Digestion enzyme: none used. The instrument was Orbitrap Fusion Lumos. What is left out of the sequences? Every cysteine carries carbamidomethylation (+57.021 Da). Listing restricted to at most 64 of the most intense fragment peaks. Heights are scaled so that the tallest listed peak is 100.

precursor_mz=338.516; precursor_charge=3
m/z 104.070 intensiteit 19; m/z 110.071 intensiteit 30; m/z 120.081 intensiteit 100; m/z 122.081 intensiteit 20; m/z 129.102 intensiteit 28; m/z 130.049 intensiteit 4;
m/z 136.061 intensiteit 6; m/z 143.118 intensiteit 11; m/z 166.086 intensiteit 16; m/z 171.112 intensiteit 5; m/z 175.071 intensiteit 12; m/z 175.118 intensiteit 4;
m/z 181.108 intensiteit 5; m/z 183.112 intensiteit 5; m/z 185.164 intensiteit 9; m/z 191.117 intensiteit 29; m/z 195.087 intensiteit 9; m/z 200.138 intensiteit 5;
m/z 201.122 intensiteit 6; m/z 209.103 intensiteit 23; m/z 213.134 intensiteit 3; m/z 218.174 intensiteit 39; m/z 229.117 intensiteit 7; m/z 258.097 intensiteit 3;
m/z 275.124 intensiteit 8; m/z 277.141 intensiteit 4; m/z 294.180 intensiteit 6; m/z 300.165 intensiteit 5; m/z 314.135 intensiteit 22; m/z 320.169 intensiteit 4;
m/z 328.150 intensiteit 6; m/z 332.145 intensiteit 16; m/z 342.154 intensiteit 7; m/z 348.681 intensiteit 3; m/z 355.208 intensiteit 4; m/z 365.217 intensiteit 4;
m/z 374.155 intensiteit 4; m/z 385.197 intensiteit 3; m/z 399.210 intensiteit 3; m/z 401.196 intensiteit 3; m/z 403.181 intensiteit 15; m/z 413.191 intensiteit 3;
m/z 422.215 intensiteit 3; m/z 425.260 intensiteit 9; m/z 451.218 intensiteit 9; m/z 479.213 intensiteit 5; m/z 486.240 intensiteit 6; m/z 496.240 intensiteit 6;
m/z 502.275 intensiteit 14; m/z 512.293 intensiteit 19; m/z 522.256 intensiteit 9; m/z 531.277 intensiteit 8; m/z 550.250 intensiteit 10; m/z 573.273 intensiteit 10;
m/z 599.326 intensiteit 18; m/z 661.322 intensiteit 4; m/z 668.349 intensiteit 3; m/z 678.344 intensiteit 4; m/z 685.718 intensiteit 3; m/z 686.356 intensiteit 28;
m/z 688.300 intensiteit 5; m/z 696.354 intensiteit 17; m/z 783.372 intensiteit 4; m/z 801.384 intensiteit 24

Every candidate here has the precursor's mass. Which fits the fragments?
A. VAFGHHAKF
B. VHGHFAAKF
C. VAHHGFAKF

VAFGHHAKF, candidate A.

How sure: 0.99
Assigned peaks: 110.071 = immonium H, 120.081 = immonium F, 143.118 = a(2), 166.086 = y(1), 171.112 = b(2), 183.112 = y(3)²⁺, 294.180 = y(2), 320.169 = y(5)²⁺, 332.145 = int(GHH), 342.154 = int(FGH), 348.681 = y(6)²⁺, 365.217 = y(3), 403.181 = int(GHHA), 413.191 = int(AFGH), 422.215 = y(7)²⁺, 479.213 = int(FGHH), 502.275 = y(4), 696.354 = y(6)